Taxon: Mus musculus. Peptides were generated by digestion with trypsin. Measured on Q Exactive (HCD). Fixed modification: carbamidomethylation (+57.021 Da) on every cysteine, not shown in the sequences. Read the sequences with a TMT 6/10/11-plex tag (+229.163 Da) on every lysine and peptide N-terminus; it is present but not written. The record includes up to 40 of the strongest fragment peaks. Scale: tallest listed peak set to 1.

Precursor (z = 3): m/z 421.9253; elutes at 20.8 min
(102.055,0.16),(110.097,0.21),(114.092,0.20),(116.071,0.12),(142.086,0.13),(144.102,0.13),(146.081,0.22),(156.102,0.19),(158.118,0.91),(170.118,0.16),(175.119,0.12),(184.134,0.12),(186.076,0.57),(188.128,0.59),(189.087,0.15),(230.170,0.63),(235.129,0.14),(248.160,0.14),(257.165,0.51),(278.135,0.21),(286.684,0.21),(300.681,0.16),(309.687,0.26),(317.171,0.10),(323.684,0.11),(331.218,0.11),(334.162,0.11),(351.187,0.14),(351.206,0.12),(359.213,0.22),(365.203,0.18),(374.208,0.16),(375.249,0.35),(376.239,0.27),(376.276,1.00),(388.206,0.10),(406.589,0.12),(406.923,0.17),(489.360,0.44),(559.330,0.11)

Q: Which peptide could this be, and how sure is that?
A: LSESELK, 0.90

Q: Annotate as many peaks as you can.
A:
102.055: immonium E
230.170: intact tag
376.276: y1
489.360: y2
559.330: b3

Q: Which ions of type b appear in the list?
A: b3.